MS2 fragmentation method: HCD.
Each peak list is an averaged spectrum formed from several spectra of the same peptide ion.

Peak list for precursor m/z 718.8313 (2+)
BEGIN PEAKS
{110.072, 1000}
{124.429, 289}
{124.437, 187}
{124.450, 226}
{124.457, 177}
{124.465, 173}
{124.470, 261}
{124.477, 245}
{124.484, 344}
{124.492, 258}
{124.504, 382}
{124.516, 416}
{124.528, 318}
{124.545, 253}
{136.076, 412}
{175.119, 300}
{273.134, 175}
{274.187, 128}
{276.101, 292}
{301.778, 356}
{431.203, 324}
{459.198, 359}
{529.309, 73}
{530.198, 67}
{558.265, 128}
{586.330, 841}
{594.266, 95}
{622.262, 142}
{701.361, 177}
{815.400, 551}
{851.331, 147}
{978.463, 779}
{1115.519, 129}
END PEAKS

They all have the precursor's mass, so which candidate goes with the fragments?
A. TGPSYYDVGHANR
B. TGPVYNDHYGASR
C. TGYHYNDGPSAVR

The answer is C, TGYHYNDGPSAVR. Matches (b and y ions) = 1 for A, 1 for B and 12 for C.

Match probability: 99%
Peaks accounted for: immonium H at 110.072, immonium Y at 136.076, y1 at 175.119, y2 at 274.187, a4 at 431.203, b4 at 459.198, y5 at 529.309, internal HYND at 530.198, y10^2 at 558.265, y6 at 586.330, a5 at 594.266, b5 at 622.262, y7 at 701.361, y8 at 815.400, b7 at 851.331, y9 at 978.463, y10 at 1115.519